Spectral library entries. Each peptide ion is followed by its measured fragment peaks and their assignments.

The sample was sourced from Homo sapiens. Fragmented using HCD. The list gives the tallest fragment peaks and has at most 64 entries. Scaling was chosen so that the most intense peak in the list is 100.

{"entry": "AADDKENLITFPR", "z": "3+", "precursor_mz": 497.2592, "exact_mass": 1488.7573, "x": [115.086, 120.081, 129.102, 140.081, 143.081, 158.092, 175.118, 212.139, 215.138, 221.128, 226.118, 244.128, 249.122, 255.144, 272.171, 323.134, 341.143, 355.161, 357.176, 359.155, 373.128, 402.212, 415.203, 419.238, 468.244, 470.186, 476.260, 485.271, 488.198, 501.230, 520.286, 541.222, 559.321, 585.210, 600.299, 602.234, 612.261, 615.361, 616.834, 630.271, 633.370, 665.343, 665.833, 670.300, 673.271, 674.351, 687.329, 698.303, 701.357, 709.867, 715.322, 727.289, 744.312, 746.452, 786.359, 812.375, 829.403, 839.387, 840.373, 857.396, 860.495, 971.530, 972.519, 989.538], "relInt": [17, 4, 12, 2, 11, 2, 7, 2, 1, 5, 3, 2, 2, 21, 16, 2, 2, 2, 2, 2, 2, 2, 3, 14, 2, 4, 5, 2, 4, 2, 100, 1, 3, 2, 2, 2, 4, 2, 2, 4, 31, 1, 2, 1, 2, 5, 3, 2, 1, 2, 4, 2, 20, 6, 2, 2, 3, 2, 5, 20, 10, 2, 2, 11], "ion": ["a2", "imm. F", "", "", "b2", "y1-NH3", "y1", "", "IT internal", "TF-CO internal", "", "DK internal", "TF internal", "y2-NH3", "y2", "", "", "", "ENL internal", "DDK internal", "", "y3-NH3", "", "y3", "", "", "", "KENL internal", "DDKE internal", "b5", "y4", "", "y9++", "", "", "", "b6-H2O", "y5-H2O", "y10++", "b6", "y5", "y11-H2O++", "y11-NH3++", "", "", "y11++", "", "", "y12-NH3++", "y12++", "", "b7-NH3", "b7", "y6", "", "", "a8", "b8-H2O", "b8-NH3", "b8", "y7", "y8-H2O", "y8-NH3", "y8"]}
Confidence: secure, 99%

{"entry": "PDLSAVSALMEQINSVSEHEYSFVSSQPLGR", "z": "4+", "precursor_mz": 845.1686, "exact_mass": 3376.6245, "x": [120.082, 129.067, 175.120, 213.088, 232.141, 240.099, 258.110, 261.092, 267.110, 272.162, 326.173, 326.670, 353.147, 362.189, 389.150, 395.193, 413.204, 425.255, 427.737, 442.279, 456.247, 466.231, 483.186, 484.242, 532.246, 555.319, 565.302, 570.340, 583.312, 606.291, 624.299, 652.333, 657.371, 660.302, 670.346, 723.370, 741.381, 744.403, 753.874, 783.326, 826.468, 836.457, 843.473, 854.465, 861.914, 954.963, 985.504, 990.544, 1003.475, 1011.986, 1068.528, 1077.574, 1114.551, 1115.543, 1124.045, 1132.563, 1180.069, 1197.081, 1197.579, 1240.639, 1242.619, 1262.608, 1369.681, 1506.739], "relInt": [26, 5, 6, 22, 11, 10, 8, 13, 6, 6, 17, 7, 12, 11, 11, 7, 9, 8, 8, 100, 5, 17, 5, 24, 8, 8, 6, 15, 36, 14, 7, 9, 33, 6, 10, 16, 28, 96, 5, 5, 5, 8, 24, 30, 6, 9, 8, 10, 10, 33, 16, 16, 6, 6, 9, 7, 6, 9, 14, 14, 14, 6, 9, 6], "ion": ["imm. F", "", "y1", "b2", "y2", "EQ-H2O internal", "EQ internal", "ME internal", "EH internal", "LSA internal", "b3", "", "", "", "MEQ internal", "b4-H2O", "b4", "y4-NH3", "", "y4", "a5", "b5-H2O", "SEHE internal", "b5", "", "a6", "b6-H2O", "y5", "b6", "", "", "b7-H2O", "y6", "", "b7", "b8-H2O", "b8", "y7", "y13++", "", "a9", "b9-H2O", "y8", "b9", "y15++", "y17++", "b10", "y9", "y18-NH3++", "y18++", "y19++", "y10", "b11", "", "y20-NH3++", "y20++", "", "y21++", "y21++ isotope", "y11", "b12", "y22++", "y12", "y13"]}
Confidence: secure, 99%

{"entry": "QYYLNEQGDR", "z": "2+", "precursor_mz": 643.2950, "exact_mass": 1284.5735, "x": [101.072, 110.072, 120.081, 129.066, 129.103, 130.087, 136.076, 141.103, 147.113, 155.082, 157.098, 158.093, 169.097, 175.119, 181.097, 183.077, 183.114, 185.092, 185.166, 200.103, 205.101, 221.424, 228.135, 233.096, 246.124, 247.108, 249.160, 262.086, 264.135, 274.119, 286.151, 292.130, 331.198, 339.167, 340.169, 347.168, 379.694, 410.172, 437.182, 438.165, 455.193, 475.226, 541.309, 550.267, 586.260, 604.270, 634.290, 673.368, 701.286, 715.379, 718.313, 729.274, 747.328, 758.380, 814.371, 831.398, 846.401, 861.447, 883.460, 906.466, 939.490, 994.460, 1053.506, 1157.526], "relInt": [15, 10, 10, 5, 34, 8, 100, 6, 12, 6, 24, 6, 5, 41, 5, 7, 7, 6, 9, 9, 20, 16, 9, 6, 24, 26, 8, 6, 37, 24, 12, 18, 16, 8, 9, 11, 6, 7, 10, 10, 11, 18, 8, 6, 6, 24, 62, 24, 14, 7, 71, 7, 7, 23, 7, 45, 6, 7, 9, 9, 6, 77, 8, 9], "ion": ["a1", "", "", "", "", "", "imm. Y", "", "", "", "", "y1-NH3", "", "y1", "", "", "", "", "", "", "", "", "LN internal", "", "", "", "", "", "a2", "b2-H2O", "", "b2", "", "", "", "y3", "", "", "b3-H2O", "b3-NH3", "b3", "y4", "", "b4-H2O", "y5-H2O", "y5", "precursor-H2O++", "", "y6-NH3", "", "y6", "", "", "", "y7-NH3", "y7", "", "", "", "", "", "y8", "", "y9"]}
Confidence: secure, 99%

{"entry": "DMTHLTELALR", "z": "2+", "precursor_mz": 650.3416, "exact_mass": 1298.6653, "x": [101.071, 102.055, 110.071, 112.051, 120.081, 129.102, 130.086, 136.076, 143.118, 147.113, 155.082, 158.093, 167.093, 171.076, 173.129, 175.119, 183.076, 185.165, 195.089, 197.128, 201.124, 211.120, 219.080, 223.156, 229.117, 235.107, 239.114, 247.075, 251.150, 263.102, 288.202, 352.198, 355.162, 359.239, 362.174, 365.183, 381.212, 387.096, 436.219, 439.176, 457.185, 467.170, 467.780, 472.325, 476.782, 485.182, 518.302, 527.307, 553.303, 570.270, 598.262, 601.366, 641.340, 668.320, 702.414, 732.404, 797.489, 815.498, 845.457, 868.438, 927.512, 939.476, 952.559, 1053.606], "relInt": [8, 13, 97, 7, 22, 23, 8, 27, 6, 14, 6, 7, 8, 19, 7, 42, 5, 6, 6, 6, 7, 8, 30, 14, 6, 49, 26, 19, 18, 35, 7, 11, 5, 10, 8, 9, 8, 10, 6, 7, 15, 11, 9, 18, 41, 27, 6, 16, 7, 10, 10, 18, 7, 8, 100, 6, 6, 94, 8, 13, 6, 19, 30, 11], "ion": ["", "imm. E", "imm. H", "", "", "", "", "", "", "", "", "y1-NH3", "", "", "", "y1", "", "", "", "", "", "TH-CO internal", "a2", "HL-CO internal", "", "", "TH internal", "b2", "HL internal", "", "y2", "THL internal", "", "y3", "", "", "", "", "", "", "a4", "b4-H2O", "y8-H2O++", "y4", "y8++", "b4", "y9-H2O++", "y9++", "", "a5", "b5", "y5", "precursor-H2O++", "", "y6", "", "y7-H2O", "y7", "", "", "", "", "y8", "y9"]}
Confidence: secure, 99%

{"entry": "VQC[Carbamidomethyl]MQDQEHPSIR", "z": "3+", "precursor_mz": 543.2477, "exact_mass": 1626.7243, "x": [101.070, 102.054, 110.071, 117.102, 120.080, 129.065, 129.102, 133.042, 133.060, 136.075, 175.118, 187.143, 194.080, 200.139, 211.106, 215.138, 216.080, 227.064, 228.133, 244.091, 264.083, 272.071, 292.077, 305.172, 388.161, 420.136, 425.212, 434.717, 472.286, 491.236, 504.220, 504.552, 522.764, 539.526, 546.264, 546.757, 555.266, 577.816, 586.813, 609.344, 615.323, 620.786, 628.337, 637.337, 674.288, 674.786, 675.287, 682.015, 683.267, 684.864, 692.287, 693.878, 694.367, 700.803, 738.387, 749.395, 755.822, 756.316, 866.435, 929.329, 981.469, 1109.531, 1172.607, 1218.773], "relInt": [7, 13, 17, 38, 18, 13, 61, 8, 24, 8, 13, 9, 6, 6, 25, 6, 17, 9, 36, 37, 17, 11, 8, 7, 9, 8, 7, 7, 100, 18, 29, 33, 8, 7, 6, 24, 19, 8, 100, 31, 7, 27, 6, 65, 6, 7, 13, 8, 7, 11, 11, 42, 7, 73, 19, 8, 7, 25, 13, 9, 28, 17, 8, 6], "ion": ["imm. Q", "imm. E", "imm. H", "", "", "", "", "imm. C(cam)", "", "", "y1", "", "", "a2", "b2-NH3", "", "", "", "b2", "QD internal", "C[Carbamidomethyl]M-CO internal", "", "C[Carbamidomethyl]M internal", "y5++", "b3", "QC[Carbamidomethyl]M internal", "y7-NH3++", "", "y4", "y8++", "", "", "", "", "y9-H2O++", "y9-NH3++", "y9++", "", "", "y5", "", "y10++", "", "", "", "", "", "", "", "", "y11-NH3++", "", "", "y11++", "y6", "", "y12-H2O++", "y12-NH3++", "y7", "", "y8", "y9", "", ""]}
Confidence: secure, 99%